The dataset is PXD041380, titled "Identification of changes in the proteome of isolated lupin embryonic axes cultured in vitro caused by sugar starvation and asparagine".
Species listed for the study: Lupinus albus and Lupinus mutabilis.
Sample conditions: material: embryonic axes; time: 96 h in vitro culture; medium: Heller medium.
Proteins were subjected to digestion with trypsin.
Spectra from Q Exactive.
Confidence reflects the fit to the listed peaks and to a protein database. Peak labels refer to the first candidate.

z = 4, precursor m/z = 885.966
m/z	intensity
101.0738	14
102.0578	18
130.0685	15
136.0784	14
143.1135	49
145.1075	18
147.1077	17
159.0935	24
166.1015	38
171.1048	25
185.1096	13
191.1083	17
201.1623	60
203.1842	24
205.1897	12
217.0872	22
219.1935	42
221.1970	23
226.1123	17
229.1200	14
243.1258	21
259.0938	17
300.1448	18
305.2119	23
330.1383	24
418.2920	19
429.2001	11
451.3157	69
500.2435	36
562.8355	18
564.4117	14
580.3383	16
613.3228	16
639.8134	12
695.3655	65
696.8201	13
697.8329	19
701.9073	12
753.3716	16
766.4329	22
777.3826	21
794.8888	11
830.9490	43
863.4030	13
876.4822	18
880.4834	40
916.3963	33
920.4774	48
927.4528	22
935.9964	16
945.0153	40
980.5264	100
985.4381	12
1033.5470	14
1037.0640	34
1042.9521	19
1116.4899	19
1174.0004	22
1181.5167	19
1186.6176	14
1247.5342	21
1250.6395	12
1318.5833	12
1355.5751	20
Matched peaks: 451.3157: y1 +K[+304.2054] | 701.9073: y6++ | 766.4329: y7++ +E | 830.9490: y8++ +E | 880.4834: y9++ +V | 945.0153: y10++ +E | 980.5264: y11++ +A | 1037.0640: y12++ +L | 1186.6176: y15++ +GNQ | 429.2001: b4 | 500.2435: b5 +A | 613.3228: b6 +I | 927.4528: b8 +QW | 935.9964: y10-H2O++ | 159.0935: immonium W | 305.2119: whole tag
Peptide: AVEEAIQWLEGNQLAEVEEFEDK[+304.2054]QK[+304.2054]
Probability: 0.99
Mods: an iTRAQ 8-plex tag on K23 and an iTRAQ 8-plex tag on K25; Monoisotopic mass: 3539.8245 Da; Share of listed intensity explained: 34%; Cleavages seen: 13 of 24; Residues whose order the peaks leave open: A1-E4, Q7-W8, L9-E10, G11-Q13, F20-Q24